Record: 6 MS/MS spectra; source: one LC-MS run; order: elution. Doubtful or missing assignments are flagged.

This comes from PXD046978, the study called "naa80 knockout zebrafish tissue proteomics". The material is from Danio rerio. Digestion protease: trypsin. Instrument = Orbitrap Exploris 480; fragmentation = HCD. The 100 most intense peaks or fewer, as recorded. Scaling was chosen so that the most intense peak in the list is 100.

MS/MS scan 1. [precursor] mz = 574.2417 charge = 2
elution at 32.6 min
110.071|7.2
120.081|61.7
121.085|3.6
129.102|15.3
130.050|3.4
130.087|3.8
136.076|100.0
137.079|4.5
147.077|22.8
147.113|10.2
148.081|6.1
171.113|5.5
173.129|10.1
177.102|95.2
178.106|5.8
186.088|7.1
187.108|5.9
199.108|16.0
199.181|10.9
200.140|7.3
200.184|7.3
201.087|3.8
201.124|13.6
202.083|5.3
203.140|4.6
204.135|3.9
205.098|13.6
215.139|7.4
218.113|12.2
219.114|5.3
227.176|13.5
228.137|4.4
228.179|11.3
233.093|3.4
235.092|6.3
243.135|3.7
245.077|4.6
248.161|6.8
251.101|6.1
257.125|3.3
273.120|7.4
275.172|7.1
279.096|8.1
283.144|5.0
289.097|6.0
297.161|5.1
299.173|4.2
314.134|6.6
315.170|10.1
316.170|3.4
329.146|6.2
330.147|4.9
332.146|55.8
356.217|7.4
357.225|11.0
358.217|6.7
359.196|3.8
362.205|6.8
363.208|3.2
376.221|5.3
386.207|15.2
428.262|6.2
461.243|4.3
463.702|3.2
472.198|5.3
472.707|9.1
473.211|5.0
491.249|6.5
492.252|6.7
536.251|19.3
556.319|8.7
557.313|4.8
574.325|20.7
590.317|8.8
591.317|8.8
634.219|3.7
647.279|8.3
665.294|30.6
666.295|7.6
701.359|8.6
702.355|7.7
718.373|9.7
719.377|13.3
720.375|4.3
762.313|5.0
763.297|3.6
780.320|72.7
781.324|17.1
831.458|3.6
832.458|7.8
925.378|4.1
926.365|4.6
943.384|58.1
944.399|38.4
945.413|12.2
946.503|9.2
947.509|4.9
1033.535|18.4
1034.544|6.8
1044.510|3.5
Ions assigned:
Imm-F: 120.081
Imm-F 13C: 121.085
y1-H2O: 129.102
y1-NH3: 130.087
Imm-Y: 136.076
Imm-Y 13C: 137.079
y1: 147.113
a2: 177.102
a2 13C: 178.106
b2: 205.098
int DE: 245.077
y2: 248.161
int YD-CO: 251.101
int YD: 279.096
int C[Carbamidomethyl]Q: 289.097
y3-NH3: 359.196
y3: 376.221
y7^2: 472.198
y4: 536.251
y5-H2O: 647.279
y5: 665.294
y5 13C: 666.295
y6-H2O: 762.313
y6-NH3: 763.297
y6: 780.320
y6 13C: 781.324
y7-H2O: 925.378
y7-NH3: 926.365
y7: 943.384
Rank 1: GFYDEC[Carbamidomethyl]QTK [99%]
Monoisotopic mass: 1146.4652 Da; Matched intensity: 49%; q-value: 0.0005; Protein's organism: Danio rerio; Termini: one end was not made by the enzyme; Order not fixed by the main ion series: G1-F2

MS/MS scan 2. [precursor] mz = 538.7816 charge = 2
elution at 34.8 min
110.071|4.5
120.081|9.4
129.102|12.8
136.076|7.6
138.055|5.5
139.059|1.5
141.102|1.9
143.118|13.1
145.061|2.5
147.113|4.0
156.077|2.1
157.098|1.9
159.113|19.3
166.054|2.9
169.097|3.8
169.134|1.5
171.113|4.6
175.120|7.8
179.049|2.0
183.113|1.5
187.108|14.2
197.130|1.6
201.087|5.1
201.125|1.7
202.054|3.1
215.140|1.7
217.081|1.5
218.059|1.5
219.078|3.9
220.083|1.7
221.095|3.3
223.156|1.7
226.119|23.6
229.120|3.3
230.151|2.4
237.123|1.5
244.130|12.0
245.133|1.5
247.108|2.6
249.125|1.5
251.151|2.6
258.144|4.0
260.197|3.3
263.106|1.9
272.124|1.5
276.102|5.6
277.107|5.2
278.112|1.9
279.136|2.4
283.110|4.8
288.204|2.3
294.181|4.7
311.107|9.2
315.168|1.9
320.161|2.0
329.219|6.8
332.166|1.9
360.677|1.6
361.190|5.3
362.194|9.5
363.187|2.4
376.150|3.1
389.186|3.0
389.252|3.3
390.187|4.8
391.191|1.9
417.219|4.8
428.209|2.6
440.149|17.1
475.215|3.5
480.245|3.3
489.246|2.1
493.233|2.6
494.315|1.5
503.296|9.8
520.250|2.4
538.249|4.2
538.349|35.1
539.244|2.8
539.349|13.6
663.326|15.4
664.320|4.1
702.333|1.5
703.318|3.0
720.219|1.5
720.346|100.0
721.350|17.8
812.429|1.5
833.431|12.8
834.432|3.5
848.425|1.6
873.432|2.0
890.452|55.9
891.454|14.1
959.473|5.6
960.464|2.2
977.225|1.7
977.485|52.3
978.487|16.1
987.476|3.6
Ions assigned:
int GL-CO: 143.118
int SG: 145.061
a2: 159.113
b2-H2O: 169.097
int GL: 171.113
y1: 175.120
b2: 187.108
int TI-H2O: 197.130
int TI: 215.140
int GC[Carbamidomethyl]: 218.059
b3-H2O: 226.119
b3: 244.130
b3 13C: 245.133
int SGL: 258.144
y2: 288.204
int SGLG: 315.168
y5^2: 332.166
y6^2: 360.677
y3: 389.252
y7^2: 417.219
y9-H2O^2: 480.245
y9^2: 489.246
y4: 503.296
y5: 663.326
y6-H2O: 702.333
y6-NH3: 703.318
y6: 720.346
y6 13C: 721.350
y7: 833.431
y7 13C: 834.432
y8-NH3: 873.432
y8: 890.452
y8 13C: 891.454
y9-H2O: 959.473
y9-NH3: 960.464
y9: 977.485
y9 13C: 978.487
Rank 1: VSGLGC[Carbamidomethyl]NTIR [99%]
Monoisotopic mass: 1075.5444 Da; Matched intensity: 62%; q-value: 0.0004; Protein's organism: Danio rerio; Termini: one end was not made by the enzyme; Order not fixed by the main ion series: none

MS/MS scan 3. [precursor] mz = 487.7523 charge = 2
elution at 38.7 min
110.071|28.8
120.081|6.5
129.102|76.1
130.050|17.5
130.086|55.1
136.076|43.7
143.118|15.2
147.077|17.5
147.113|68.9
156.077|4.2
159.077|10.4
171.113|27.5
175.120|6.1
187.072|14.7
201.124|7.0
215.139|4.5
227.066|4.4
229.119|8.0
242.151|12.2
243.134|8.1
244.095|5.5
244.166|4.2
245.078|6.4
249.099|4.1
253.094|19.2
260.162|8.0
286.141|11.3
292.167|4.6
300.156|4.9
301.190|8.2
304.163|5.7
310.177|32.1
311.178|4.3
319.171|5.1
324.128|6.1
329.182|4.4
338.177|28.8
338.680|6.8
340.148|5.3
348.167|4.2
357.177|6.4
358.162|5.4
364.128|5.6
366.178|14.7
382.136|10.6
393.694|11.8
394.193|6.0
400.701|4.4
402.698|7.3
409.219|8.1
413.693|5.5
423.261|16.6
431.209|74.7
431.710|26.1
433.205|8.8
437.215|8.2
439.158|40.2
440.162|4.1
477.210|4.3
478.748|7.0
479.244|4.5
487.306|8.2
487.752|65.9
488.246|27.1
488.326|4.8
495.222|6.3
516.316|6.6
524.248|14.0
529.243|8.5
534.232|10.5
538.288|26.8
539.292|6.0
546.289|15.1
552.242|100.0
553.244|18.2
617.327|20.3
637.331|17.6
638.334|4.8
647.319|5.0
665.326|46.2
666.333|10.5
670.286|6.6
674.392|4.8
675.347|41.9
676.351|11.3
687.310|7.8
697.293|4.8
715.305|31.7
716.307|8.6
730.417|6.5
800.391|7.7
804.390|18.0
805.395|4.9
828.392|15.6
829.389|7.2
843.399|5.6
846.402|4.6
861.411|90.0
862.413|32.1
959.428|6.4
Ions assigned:
Imm-H: 110.071
y1-H2O: 129.102
y1-NH3: 130.086
Imm-Y: 136.076
a2: 143.118
y1: 147.113
int GE-CO: 159.077
b2: 171.113
int GE: 187.072
int DI-CO: 201.124
int DI: 229.119
int HD: 253.094
y2-H2O: 292.167
b3: 300.156
y2: 310.177
y2 13C: 311.178
int GEH: 324.128
y5^2: 338.177
y5^2 13C: 338.680
int EHD-H2O: 364.128
int HDI: 366.178
int EHD: 382.136
y6-H2O^2: 393.694
y6-H2O^2 13C: 394.193
y6^2: 402.698
a4: 409.219
y3: 423.261
y7^2: 431.209
y7^2 13C: 431.710
b4: 437.215
int GEHD: 439.158
int GEHD 13C: 440.162
precursor-H2O^2: 478.748
precursor^2: 487.752
int EHDI: 495.222
a5: 524.248
int HDIY: 529.243
b5-H2O: 534.232
y4: 538.288
y4 13C: 539.292
b5: 552.242
b5 13C: 553.244
a6: 637.331
a6 13C: 638.334
b6-H2O: 647.319
b6: 665.326
b6 13C: 666.333
y5: 675.347
y5 13C: 676.351
a7: 800.391
y6: 804.390
y6 13C: 805.395
b7: 828.392
b7 13C: 829.389
y7-H2O: 843.399
y7: 861.411
y7 13C: 862.413
Rank 1: LGEHDIYK [99%]
Monoisotopic mass: 973.4869 Da; Matched intensity: 78%; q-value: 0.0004; Protein's organism: Danio rerio; Termini: one end was not made by the enzyme; Order not fixed by the main ion series: none

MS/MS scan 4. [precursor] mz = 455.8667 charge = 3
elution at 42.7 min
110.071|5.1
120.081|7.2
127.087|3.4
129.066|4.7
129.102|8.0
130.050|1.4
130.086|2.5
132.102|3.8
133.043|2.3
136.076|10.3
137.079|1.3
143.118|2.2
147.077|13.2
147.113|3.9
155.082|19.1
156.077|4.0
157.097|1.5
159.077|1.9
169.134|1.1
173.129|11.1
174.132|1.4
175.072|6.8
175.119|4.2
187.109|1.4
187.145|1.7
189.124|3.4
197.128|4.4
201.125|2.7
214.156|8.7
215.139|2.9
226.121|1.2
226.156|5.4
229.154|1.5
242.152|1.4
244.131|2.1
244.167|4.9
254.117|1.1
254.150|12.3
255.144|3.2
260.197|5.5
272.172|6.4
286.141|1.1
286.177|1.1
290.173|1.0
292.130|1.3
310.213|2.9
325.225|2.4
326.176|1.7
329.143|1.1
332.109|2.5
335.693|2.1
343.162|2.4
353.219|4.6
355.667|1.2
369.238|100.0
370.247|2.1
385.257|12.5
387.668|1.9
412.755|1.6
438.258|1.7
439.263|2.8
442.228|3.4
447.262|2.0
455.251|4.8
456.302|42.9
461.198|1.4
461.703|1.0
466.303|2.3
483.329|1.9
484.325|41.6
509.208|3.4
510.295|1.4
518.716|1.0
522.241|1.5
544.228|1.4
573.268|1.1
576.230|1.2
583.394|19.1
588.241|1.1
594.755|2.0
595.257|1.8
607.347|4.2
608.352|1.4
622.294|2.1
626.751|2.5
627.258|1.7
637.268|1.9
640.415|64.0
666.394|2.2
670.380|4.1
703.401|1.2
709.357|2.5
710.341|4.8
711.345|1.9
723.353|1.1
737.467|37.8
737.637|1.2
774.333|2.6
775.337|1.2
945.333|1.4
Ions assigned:
Imm-H: 110.071
Imm-F: 120.081
y1-H2O: 129.102
y1-NH3: 130.086
y1: 147.113
a2: 187.145
b2-H2O: 197.128
b2: 215.139
y2-H2O: 226.156
y2: 244.167
y6-CH4SO^2: 355.667
y6^2: 387.668
y7^2: 461.198
y7^2 13C: 461.703
y8^2: 518.716
y4: 522.241
y9-CH4SO^2: 544.228
y5-CH4SO: 573.268
y9^2: 576.230
y10-CH4SO^2: 594.755
y10-CH4SO^2 13C: 595.257
y10^2: 626.751
y10^2 13C: 627.258
y5: 637.268
y6: 774.333
y6 13C: 775.337
Rank 1: ITDDFHDMM[Oxidation]PK [50%]; alternatively ITDDFHDM[Oxidation]MPK [40%]
Protein's organism: Danio rerio

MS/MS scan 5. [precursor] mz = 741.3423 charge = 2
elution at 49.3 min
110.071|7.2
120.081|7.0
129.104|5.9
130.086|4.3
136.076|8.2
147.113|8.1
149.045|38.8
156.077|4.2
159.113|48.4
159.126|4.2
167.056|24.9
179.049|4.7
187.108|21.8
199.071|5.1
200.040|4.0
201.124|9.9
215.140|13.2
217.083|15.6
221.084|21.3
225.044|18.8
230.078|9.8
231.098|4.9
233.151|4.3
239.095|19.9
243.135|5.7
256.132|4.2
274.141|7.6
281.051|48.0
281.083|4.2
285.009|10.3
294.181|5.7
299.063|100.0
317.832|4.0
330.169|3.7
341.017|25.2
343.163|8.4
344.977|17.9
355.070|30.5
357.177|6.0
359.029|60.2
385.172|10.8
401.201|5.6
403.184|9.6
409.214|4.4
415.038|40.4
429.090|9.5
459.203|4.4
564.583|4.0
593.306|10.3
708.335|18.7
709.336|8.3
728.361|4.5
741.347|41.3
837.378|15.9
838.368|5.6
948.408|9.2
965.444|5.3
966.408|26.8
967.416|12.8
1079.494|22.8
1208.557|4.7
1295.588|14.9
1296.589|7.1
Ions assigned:
Imm-F: 120.081
y1-H2O: 129.104
y1-NH3: 130.086
y1: 147.113
a2: 159.113
b2: 187.108
b3-H2O: 256.132
b3: 274.141
y2: 294.181
int SEI: 330.169
b4-H2O: 385.172
b4: 403.184
y5: 593.306
y6: 708.335
y6 13C: 709.336
precursor^2: 741.347
y7: 837.378
y8-H2O: 948.408
y9: 1079.494
y10: 1208.557
y11: 1295.588
y11 13C: 1296.589
Rank 1: SVSEIEEN[Deamidated]GNQFK [98%]
Monoisotopic mass: 1480.6682 Da; Matched intensity: 30%; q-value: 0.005; Protein's organism: Danio rerio; Order not fixed by the main ion series: S1-V2, I5-E6, G9-Q11

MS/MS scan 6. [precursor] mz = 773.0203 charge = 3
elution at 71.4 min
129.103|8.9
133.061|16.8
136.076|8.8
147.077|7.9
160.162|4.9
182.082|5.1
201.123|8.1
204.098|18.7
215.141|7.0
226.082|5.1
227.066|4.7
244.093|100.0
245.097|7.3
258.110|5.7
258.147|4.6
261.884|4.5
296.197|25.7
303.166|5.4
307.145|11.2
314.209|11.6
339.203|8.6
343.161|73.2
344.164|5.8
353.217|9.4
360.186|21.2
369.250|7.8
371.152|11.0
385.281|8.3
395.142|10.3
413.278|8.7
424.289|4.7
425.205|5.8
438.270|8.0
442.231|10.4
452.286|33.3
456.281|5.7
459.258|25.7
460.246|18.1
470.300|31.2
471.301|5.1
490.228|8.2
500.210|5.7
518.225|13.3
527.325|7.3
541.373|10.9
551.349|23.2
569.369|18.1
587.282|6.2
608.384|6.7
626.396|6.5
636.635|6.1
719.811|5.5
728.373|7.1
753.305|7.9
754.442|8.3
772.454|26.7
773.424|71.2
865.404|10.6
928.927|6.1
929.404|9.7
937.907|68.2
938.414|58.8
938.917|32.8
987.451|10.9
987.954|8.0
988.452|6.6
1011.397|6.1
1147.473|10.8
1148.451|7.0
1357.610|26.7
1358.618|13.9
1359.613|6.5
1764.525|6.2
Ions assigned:
y1-H2O: 129.103
b2-H2O: 226.082
b2-NH3: 227.066
b2: 244.093
b2 13C: 245.097
int VVP: 296.197
y2: 307.145
b3: 343.161
b3 13C: 344.164
int VVPG: 353.217
b4-NH3: 425.205
b4: 442.231
int PGSEF: 518.225
y6: 753.305
y16-H2O^2: 928.927
y16-NH3^2: 929.404
y16^2: 937.907
y16^2 13C: 938.414
y16^2 13C2: 938.917
y17^2: 987.451
y17^2 13C: 987.954
y17^2 13C2: 988.452
y9: 1147.473
y11: 1357.610
y11 13C: 1358.618
y11 13C2: 1359.613
Rank 1: DQVVPGSEFPLHQENSNMC[Carbamidomethyl]K picked at isotope +1 [90%]
Monoisotopic mass: 2315.0311 Da; Matched intensity: 49%; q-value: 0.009; Protein's organism: Danio rerio; Order not fixed by the main ion series: D1-Q2, P5-F9, P10-L11, H12-E14, N15-M18, C19-K20